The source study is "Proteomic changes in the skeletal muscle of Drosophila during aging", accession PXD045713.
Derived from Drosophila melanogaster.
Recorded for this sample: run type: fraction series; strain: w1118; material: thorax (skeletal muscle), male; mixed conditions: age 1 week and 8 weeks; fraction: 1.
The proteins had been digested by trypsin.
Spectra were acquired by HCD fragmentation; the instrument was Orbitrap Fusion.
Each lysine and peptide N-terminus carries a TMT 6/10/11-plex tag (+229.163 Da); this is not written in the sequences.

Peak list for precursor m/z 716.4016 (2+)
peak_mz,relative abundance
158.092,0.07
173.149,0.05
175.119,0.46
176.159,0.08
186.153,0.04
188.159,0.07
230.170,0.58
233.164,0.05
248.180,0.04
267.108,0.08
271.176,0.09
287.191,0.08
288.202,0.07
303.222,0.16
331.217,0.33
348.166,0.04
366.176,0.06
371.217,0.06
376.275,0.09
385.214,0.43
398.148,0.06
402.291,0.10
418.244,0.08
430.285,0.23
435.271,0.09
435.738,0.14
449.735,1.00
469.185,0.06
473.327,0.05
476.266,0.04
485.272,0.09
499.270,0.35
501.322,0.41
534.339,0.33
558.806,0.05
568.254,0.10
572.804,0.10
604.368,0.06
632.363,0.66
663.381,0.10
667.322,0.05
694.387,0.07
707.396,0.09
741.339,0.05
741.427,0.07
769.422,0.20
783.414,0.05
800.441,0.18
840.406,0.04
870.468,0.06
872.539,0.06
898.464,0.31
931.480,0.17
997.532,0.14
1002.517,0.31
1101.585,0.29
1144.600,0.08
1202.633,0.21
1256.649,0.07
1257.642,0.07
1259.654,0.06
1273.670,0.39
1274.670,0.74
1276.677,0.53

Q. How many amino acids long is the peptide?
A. Its length is 10 residues.

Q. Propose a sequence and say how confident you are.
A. {"TVAMHEVFLR": "secure"}

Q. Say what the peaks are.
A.
y1-NH3 158.092
y1 175.119
cleaved tag 230.170
internal HE 267.108
y2-NH3 271.176
y2 288.202
a1 303.222
b1 331.217
internal HEV-H2O 348.166
internal HEV 366.176
b5++ 385.214
internal MHE 398.148
a2 402.291
y3-NH3 418.244
b2 430.285
y3 435.271
b6++ 449.735
internal AMHE 469.185
a3 473.327
b7++ 499.270
b3 501.322
y4 534.339
b8++ 572.804
a4 604.368
b4 632.363
y5 663.381
parent-H2O++ 707.396
a5 741.427
b5 769.422
y6-NH3 783.414
y6 800.441
a6 870.468
b6 898.464
y7 931.480
b7 997.532
y8 1002.517
y9 1101.585
b8 1144.600

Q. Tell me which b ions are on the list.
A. b1, b2, b3, b4, b5, b6, b7 and b8.